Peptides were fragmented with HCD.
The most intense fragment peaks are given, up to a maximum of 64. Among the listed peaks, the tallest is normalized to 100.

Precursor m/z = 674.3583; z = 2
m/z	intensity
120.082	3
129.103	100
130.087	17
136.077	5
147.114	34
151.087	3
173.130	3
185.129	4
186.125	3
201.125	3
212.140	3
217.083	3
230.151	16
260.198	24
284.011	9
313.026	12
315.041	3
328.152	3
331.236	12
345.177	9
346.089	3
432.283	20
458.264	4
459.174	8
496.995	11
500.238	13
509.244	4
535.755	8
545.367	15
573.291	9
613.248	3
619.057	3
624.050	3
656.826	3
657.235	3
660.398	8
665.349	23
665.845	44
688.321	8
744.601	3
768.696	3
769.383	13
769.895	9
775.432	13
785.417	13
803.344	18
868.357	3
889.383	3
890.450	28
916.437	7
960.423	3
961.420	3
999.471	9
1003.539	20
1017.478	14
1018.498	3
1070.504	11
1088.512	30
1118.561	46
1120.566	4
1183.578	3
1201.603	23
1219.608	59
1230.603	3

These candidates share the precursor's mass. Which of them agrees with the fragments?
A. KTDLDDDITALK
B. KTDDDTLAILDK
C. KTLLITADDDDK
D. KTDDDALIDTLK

KTDLDDDITALK, candidate A. b and y ions that find a matching peak: 22 for A, 7 for B, 5 for C and 9 for D.

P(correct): 99%
Ions assigned:
129.103	y1-H2O
130.087	y1-NH3
147.114	y1
185.129	AL internal
212.140	b2-H2O
217.083	TD internal
230.151	b2
260.198	y2
328.152	b3-NH3
331.236	y3
345.177	b3
346.089	DDD internal
432.283	y4
458.264	b4
459.174	DLDD internal
500.238	b9-H2O++
509.244	b9++
535.755	b10-H2O++
545.367	y5
573.291	b5
660.398	y6
665.349	p-H2O++
665.845	p-NH3++
688.321	b6
775.432	y7
803.344	b7
890.450	y8
916.437	b8
999.471	b9-H2O
1003.539	y9
1017.478	b9
1070.504	b10-H2O
1088.512	b10
1118.561	y10
1183.578	b11-H2O
1201.603	b11
1219.608	y11